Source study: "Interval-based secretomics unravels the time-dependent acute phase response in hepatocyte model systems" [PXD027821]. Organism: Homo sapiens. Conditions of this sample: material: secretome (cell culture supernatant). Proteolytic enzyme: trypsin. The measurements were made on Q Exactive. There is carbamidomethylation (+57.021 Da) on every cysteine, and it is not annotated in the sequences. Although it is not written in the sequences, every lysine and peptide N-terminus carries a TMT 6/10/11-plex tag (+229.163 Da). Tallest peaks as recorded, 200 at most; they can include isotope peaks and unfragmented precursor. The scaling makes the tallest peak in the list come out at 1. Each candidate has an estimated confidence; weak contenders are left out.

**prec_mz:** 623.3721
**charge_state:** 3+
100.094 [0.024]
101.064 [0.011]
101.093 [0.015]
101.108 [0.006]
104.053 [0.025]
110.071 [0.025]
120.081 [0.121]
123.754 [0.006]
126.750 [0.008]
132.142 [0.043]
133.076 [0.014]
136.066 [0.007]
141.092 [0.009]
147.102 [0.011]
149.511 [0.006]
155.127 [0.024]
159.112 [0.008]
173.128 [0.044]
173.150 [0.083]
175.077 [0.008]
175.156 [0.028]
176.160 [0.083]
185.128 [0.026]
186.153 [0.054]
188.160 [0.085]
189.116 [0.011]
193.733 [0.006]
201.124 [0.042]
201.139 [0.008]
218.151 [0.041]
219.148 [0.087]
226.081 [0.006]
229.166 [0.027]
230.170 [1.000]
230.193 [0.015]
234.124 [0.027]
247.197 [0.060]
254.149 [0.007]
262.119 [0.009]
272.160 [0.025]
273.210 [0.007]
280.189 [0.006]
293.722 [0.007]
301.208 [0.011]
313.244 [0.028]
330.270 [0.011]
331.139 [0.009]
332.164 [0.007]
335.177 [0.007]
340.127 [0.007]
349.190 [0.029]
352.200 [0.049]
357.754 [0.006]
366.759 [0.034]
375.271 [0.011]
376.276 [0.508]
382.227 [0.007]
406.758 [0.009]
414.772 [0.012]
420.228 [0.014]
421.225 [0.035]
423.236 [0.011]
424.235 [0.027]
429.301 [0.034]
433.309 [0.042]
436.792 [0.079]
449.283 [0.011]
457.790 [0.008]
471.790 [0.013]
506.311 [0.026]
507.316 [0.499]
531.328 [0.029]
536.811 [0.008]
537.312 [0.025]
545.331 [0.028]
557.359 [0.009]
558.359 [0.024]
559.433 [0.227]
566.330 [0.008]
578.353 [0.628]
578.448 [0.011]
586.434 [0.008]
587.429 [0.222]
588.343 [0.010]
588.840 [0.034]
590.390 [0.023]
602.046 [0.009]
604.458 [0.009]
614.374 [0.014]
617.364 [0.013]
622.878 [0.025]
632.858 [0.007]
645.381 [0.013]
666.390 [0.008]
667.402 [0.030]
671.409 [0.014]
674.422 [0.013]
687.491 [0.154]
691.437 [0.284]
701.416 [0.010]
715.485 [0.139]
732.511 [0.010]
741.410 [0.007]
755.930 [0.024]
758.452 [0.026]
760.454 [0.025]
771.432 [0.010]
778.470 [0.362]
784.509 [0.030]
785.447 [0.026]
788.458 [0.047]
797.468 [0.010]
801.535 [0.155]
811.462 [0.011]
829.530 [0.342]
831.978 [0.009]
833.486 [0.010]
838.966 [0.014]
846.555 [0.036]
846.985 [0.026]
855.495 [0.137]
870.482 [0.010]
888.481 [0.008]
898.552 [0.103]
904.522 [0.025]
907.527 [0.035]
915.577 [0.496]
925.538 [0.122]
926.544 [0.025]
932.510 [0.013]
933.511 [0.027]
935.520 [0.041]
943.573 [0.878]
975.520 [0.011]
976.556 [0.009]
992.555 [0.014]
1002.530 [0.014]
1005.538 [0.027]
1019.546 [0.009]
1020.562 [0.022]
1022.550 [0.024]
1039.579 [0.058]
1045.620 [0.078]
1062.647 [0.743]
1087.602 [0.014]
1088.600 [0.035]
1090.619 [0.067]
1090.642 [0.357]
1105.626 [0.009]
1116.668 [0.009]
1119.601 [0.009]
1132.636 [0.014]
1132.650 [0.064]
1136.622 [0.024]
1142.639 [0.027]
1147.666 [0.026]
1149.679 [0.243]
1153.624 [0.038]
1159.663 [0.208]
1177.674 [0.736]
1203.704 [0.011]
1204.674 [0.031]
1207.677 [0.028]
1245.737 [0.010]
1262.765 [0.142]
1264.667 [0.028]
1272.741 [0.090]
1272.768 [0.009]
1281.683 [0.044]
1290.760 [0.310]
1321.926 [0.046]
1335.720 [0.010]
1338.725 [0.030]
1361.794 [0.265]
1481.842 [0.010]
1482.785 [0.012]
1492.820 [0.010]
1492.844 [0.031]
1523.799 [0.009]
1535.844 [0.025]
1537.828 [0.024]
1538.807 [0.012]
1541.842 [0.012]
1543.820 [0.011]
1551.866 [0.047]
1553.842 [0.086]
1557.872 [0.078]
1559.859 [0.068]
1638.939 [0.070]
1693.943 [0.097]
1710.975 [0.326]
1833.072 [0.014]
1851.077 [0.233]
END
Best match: KQNNFSLAMK (prob. 99%)
Chemical formula: C75[13C]12H145N18[15N]3O21S
Precursor error: -0.7 ppm
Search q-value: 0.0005
Organism: Homo sapiens
Neutral mass: 1867.094 Da
Peak identities:
104.053  immonium M
120.081  immonium F
173.128  int(SL-CO)
185.128  int(LA)
201.124  int(SL)
230.170  intact tag
234.124  int(NF-CO)
254.149  int(SLA-H2O)
262.119  int(NF)
272.160  int(SLA)
376.276  y1+
406.758  b3-NH3++
507.316  y2+
537.312  b5-NH3++
559.433  a1+
578.353  y3+
587.429  b1+
617.364  precursor-H2O+++
687.491  a2+
691.437  y4+
715.485  b2+
760.454  y5-H2O+
778.470  y5+
801.535  a3+
829.530  b3+
907.527  y6-H2O+
915.577  a4+
925.538  y6+
926.544  y6+ M+1
943.573  b4+
1022.550  y7-NH3+
1039.579  y7+
1062.647  a5+
1090.642  b5+
1149.679  a6+
1153.624  y8+
1159.663  b6-H2O+
1177.674  b6+
1262.765  a7+
1264.667  y9-NH3+
1272.741  b7-H2O+
1281.683  y9+
1290.760  b7+
1361.794  b8+
1492.844  b9+